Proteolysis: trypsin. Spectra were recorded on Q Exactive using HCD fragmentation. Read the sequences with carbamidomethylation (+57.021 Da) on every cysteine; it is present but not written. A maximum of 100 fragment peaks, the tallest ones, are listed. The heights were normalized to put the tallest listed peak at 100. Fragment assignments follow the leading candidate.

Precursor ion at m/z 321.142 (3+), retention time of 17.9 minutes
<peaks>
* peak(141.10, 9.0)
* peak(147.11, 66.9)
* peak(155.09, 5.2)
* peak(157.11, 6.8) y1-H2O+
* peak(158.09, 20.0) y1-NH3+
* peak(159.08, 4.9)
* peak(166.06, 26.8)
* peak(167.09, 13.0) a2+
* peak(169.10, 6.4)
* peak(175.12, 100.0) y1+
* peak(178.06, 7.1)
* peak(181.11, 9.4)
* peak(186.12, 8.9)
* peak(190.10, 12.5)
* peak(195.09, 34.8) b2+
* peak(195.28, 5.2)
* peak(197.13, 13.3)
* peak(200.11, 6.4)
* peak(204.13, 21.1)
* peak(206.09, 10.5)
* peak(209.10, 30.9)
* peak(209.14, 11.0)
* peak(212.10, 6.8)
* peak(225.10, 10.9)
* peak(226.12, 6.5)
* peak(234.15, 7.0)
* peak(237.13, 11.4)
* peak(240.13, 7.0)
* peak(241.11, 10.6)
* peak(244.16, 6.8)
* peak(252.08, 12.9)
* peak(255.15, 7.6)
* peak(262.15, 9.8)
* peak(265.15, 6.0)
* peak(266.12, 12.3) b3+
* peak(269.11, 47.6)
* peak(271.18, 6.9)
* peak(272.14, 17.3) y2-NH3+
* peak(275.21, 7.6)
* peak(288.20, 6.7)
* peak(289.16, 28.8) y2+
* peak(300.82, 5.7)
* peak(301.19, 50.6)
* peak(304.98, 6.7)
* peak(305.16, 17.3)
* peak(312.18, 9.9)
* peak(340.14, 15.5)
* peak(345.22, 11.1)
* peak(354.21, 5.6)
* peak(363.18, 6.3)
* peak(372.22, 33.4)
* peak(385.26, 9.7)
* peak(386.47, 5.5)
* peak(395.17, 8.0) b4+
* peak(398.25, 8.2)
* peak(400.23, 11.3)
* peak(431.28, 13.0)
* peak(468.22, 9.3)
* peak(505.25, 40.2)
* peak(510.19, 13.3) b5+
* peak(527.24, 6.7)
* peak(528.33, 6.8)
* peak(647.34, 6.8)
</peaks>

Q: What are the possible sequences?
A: GHAEDYNR (0.99)

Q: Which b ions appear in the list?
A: b2, b3, b4 and b5.

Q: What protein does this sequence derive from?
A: Choline dehydrogenase, mitochondrial (Chdh, Q6UPE0), residues 147 to 154.

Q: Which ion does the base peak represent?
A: m/z 175.12 = y1+; the last residue (R), charge 1+.

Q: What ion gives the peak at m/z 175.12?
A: m/z 175.12 is assigned as y1+, that is, the last residue (R), charge 1+.